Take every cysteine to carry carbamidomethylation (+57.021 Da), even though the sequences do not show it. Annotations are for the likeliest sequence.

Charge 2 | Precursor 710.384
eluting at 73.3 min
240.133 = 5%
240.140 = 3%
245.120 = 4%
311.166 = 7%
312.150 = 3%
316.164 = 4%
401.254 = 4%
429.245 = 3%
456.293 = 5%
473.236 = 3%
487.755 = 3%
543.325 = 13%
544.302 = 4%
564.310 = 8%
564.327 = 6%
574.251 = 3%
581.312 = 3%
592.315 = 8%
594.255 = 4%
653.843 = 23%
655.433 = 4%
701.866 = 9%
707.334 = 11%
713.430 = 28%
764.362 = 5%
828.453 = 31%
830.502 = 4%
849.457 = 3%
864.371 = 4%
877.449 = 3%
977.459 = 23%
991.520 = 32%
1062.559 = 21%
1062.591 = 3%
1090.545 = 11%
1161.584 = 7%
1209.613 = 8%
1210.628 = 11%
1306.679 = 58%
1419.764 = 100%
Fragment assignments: {"y4": 456.293, "y5": 543.325, "y7": 713.430, "y8": 828.453, "y9": 991.520, "y10": 1062.559, "y12": 1306.679, "y12²⁺": 653.843, "b4": 429.245, "b5": 592.315, "b6": 707.334, "b7": 764.362, "b8": 877.449, "y9-NH3²⁺": 487.755, "a4": 401.254, "prec-NH3²⁺": 701.866, "prec": 1419.764, "internal-PFA": 316.164, "internal-PFAYD": 594.255}
Ranking:
#1 LPFAYDGLSPALR (very strong, 99%)
Monoisotopic mass: 1418.7558 Da | Backbone bonds with an ion: 8 of 12 | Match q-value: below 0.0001 | Source protein: Superoxide dismutase (SAMN05444388_105342, A0A1M5PEC3) | Protein positions: 61-73 | Observed mass: 1418.753 Da | Residues whose order the peaks leave open: P2-F3, P10-R13
Likely interfering peptide: GVTAIIFDEYYK (2+), giving y3 473.236, y7 977.459, y8 1090.545, y9 1161.584

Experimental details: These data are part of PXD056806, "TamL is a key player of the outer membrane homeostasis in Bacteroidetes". Sample: Flavobacterium johnsoniae. Enzymatic digestion was performed using trypsin. MS/MS acquired on timsTOF Pro.